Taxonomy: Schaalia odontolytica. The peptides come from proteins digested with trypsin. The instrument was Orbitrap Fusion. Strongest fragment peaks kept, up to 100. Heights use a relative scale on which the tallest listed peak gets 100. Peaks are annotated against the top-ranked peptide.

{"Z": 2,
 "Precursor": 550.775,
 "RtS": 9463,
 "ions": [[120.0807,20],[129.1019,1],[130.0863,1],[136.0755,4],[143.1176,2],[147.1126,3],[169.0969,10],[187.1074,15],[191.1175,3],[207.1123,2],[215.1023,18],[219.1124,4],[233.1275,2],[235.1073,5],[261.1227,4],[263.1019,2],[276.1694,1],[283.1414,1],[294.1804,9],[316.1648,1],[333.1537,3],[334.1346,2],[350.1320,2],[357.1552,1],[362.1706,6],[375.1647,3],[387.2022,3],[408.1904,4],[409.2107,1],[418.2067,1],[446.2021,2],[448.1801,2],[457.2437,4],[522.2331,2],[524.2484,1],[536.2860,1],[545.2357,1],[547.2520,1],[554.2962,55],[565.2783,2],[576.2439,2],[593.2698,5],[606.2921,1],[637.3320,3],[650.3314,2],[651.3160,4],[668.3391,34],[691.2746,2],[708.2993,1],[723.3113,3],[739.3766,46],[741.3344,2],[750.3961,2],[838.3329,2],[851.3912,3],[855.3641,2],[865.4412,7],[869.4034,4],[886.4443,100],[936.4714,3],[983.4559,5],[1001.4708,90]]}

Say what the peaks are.
y1 +K 147.1126 | y2 +F 294.1804 | y3 +Y 457.2437 | y4 +P 554.2962 | y5 +N 668.3391 | y6 +A 739.3766 | y7 +F 886.4443 | y8 +D 1001.4708 | b2 +VD 215.1023 | b3 +F 362.1706 | b5 +AN 547.2520 | y1-H2O 129.1019 | y1-NH3 130.0863 | y2-H2O 276.1694 | y4-H2O 536.2860 | y5-NH3 651.3160 | y8-H2O 983.4559 | a2 187.1074 | FA-CO internal 191.1175 | FA internal 219.1124 | PY-CO internal 233.1275 | DF-CO internal 235.1073 | PY internal 261.1227 | DF internal 263.1019 | ANP internal 283.1414 | FAN internal 333.1537 | NPY internal 375.1647 | PYF internal 408.1904 | ANPY internal 446.2021 | DFAN internal 448.1801 | NPYF internal 522.2331 | immonium F 120.0807 | immonium Y 136.0755

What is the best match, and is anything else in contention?
VDFANPYFK, 99%

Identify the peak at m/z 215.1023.
The ion observed at m/z 215.1023 is b2. It represents the first 2 residues (VD), charge 1+.

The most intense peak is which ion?
The m/z 886.4443 peak is y7, meaning the last 7 residues (FANPYFK), charge 1+.

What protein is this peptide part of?
Amino acid ABC transporter substrate-binding protein (APY09_03255, A0A0V8RZA4), residues 135 to 143 (other genes whose proteins hold it: 3).

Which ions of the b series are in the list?
b2, b3 and b5.